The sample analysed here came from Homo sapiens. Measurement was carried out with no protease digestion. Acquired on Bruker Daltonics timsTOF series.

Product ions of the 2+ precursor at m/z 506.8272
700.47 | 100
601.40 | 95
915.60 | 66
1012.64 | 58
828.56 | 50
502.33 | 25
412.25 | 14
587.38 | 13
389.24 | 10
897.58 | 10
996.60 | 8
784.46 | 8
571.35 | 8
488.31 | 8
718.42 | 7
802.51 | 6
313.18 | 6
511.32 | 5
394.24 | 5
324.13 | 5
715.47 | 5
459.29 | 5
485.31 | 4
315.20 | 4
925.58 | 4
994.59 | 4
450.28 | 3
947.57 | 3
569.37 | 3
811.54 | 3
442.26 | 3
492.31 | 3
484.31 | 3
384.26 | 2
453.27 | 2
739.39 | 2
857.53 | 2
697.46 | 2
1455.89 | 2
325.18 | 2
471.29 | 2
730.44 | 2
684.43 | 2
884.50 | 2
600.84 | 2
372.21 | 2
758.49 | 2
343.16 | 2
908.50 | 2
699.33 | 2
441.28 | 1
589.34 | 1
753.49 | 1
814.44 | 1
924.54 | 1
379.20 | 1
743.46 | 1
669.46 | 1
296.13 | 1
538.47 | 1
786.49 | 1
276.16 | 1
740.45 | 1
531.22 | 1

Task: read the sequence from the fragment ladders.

From precursor m/z 506.8272 and charge 2+, the neutral mass comes to 1011.640 Da.

y series from the C-terminal end, starting value H2O + H+ (19.018):
y(n) 389.24: +370.22 = a gap that this step does not resolve
y(n) 502.33: +113.09 = L/I
y(n) 601.40: +99.07 = V
y(n) 700.47: +99.07 = V
y(n) 828.56: +128.09 = K
y(n) 915.60: +87.04 = S
Delta mass, final y ion to intact peptide (MH+): 97.05 = P

Stepping through the b ions from the N-terminus, beginning from a proton (1.007):
b(n) 313.18: +312.17 = a gap that this step does not resolve
b(n) 412.25: +99.07 = V
b(n) 511.32: +99.07 = V

What the steps support is PSKVVL(370.22 Da); they leave the rest open. L = Leu or Ile.

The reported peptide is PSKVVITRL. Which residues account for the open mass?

370.22 Da is TRL, whose residues add up to 370.233.
The whole peptide comes to 1011.644 Da, against 1011.640 measured.

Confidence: 0.99
Ions assigned:
389.24  y3 +TRL
502.33  y4 +I
601.40  y5 +V
700.47  y6 +V
828.56  y7 +K
915.60  y8 +S
313.18  b3 +PSK
412.25  b4 +V
511.32  b5 +V
441.28  b8^2 +ITR
372.21  y3-NH3
484.31  y4-H2O
485.31  y4-NH3
811.54  y7-NH3
897.58  y8-H2O
394.24  b4-H2O
384.26  a4
1012.64  precursor
315.20  int(SKV)